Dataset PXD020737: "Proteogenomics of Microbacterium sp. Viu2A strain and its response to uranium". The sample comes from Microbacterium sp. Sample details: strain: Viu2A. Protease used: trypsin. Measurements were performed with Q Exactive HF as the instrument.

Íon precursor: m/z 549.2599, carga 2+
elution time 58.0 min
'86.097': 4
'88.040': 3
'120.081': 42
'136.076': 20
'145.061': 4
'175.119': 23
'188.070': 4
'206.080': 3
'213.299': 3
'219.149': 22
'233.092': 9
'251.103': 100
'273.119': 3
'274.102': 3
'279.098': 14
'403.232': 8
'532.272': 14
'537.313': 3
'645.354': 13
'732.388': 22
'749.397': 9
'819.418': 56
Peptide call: DYSSLEIDR
Reliability: firm
PTMs: none
Calculated monoisotopic mass: 1096.5037 Da
Assigned peaks: 175.119 y1 | 403.232 y3 | 532.272 y4 | 645.354 y5 | 732.388 y6 | 819.418 y7 | 279.098 b2 | 273.119 y2-17 | 88.040 a1 | 251.103 a2 | 86.097 imm L/I | 136.076 imm Y